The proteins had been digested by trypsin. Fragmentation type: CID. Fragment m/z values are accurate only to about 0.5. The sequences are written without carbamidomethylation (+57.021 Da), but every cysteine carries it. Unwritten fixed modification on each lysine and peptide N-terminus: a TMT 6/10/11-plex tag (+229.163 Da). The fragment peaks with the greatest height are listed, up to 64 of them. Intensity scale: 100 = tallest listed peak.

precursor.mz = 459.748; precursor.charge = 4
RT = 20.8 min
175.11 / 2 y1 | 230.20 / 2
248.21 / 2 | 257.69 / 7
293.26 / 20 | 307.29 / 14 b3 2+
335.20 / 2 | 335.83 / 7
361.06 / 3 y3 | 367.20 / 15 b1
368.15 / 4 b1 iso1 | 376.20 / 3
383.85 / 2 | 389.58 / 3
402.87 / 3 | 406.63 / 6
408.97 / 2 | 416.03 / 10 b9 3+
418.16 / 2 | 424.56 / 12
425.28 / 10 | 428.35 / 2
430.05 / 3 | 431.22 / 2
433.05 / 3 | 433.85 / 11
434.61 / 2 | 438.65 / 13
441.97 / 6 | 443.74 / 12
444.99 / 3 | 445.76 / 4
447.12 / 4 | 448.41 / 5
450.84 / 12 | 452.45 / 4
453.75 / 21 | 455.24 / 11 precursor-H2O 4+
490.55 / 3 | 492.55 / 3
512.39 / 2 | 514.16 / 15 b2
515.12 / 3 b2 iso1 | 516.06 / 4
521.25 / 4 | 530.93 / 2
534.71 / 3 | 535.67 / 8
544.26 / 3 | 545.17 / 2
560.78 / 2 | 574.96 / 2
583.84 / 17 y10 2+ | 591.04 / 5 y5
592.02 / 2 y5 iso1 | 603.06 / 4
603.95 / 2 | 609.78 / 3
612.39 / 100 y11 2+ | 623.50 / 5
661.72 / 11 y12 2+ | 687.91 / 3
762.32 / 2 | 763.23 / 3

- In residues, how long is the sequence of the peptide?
  The peptide has 14 residues.

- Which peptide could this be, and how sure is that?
  #1 HFVGPRPPQETGER	0.99

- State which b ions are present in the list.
  b1, b2, b3 and b9.

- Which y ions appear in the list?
  y1, y3, y5, y10, y11 and y12.